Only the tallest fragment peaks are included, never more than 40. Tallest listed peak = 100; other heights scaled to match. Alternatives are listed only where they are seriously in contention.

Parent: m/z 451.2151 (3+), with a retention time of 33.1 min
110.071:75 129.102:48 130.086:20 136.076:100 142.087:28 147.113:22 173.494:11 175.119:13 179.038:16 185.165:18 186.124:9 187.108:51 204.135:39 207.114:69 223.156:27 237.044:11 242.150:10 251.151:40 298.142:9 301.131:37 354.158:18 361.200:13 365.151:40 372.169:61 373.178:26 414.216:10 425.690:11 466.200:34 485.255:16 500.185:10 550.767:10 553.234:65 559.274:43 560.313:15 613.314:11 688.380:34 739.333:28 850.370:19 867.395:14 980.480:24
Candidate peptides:
1. AYHLQK[Carboxymethyl]STC[Carboxymethyl]GK [moderate, 75%]
Marked peaks: 110.071 is immonium H, 129.102 is y1-18, 130.086 is y1-17, 136.076 is immonium Y, 147.113 is y1, 186.124 is y2-18, 187.108 is y2-17, 204.135 is y2, 207.114 is a2, 223.156 is HL-28 internal, 242.150 is LQ internal, 251.151 is HL internal, 301.131 is YH internal, 354.158 is b3-18, 365.151 is y3, 372.169 is b3, 414.216 is YHL internal, 425.690 is y7-17^2+, 466.200 is y4, 485.255 is b4, 553.234 is y5, 559.274 is y9^2+, 613.314 is b5, 739.333 is y6, 850.370 is y7-17, 867.395 is y7, 980.480 is y8

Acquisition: This sample is of Homo sapiens origin. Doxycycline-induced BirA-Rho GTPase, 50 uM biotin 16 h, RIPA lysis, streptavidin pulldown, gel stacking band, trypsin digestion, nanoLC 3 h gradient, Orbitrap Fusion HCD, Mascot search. Experimental condition: material: immortalized podocytes, streptavidin pulldown; treatment: BioID bait Rac1; genotype: wild type. Proteins were digested with trypsin. These spectra were measured on Orbitrap Fusion.